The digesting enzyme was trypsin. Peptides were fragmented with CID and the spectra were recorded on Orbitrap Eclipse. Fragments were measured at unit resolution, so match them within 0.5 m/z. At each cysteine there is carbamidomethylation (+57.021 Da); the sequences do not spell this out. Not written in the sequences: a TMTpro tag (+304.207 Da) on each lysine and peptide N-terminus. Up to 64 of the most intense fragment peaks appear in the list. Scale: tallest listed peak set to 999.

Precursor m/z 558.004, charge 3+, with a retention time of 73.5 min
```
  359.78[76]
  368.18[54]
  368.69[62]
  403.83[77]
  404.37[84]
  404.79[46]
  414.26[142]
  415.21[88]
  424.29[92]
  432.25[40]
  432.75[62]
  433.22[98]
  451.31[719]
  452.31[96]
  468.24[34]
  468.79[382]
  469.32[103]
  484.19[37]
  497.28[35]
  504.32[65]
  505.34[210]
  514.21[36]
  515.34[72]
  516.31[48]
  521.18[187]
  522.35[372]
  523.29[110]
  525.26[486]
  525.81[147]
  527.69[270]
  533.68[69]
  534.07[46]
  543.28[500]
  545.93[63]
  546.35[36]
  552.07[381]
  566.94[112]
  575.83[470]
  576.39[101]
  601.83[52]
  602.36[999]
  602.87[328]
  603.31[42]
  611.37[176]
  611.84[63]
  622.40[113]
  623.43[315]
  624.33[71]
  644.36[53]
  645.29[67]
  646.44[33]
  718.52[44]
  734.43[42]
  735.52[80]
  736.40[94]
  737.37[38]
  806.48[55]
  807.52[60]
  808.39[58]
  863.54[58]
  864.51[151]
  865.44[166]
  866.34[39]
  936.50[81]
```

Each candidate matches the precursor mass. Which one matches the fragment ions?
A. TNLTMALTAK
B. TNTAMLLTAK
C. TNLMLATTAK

Final answer: A, TNLTMALTAK.

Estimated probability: 0.99
Peak annotations: 451.31 y1 | 522.35 y2 | 623.43 y3 | 736.40 y4 | 807.52 y5 | 404.37 y5²⁺ | 734.43 b4 | 865.44 b5 | 936.50 b6 | 468.79 b6²⁺ | 525.26 b7²⁺ | 575.83 b8²⁺ | 611.37 b9²⁺ | 505.34 y2-NH3 | 424.29 b5-H2O²⁺ | 566.94 b8-H2O²⁺ | 602.36 b9-H2O²⁺ | 433.22 b5²⁺ or y1-H2O | 552.07 p-H2O³⁺ | 452.31 y1 iso1 | 523.29 y2 iso1 | 624.33 y3 iso1 | 737.37 y4 iso1 | 866.34 b5 iso1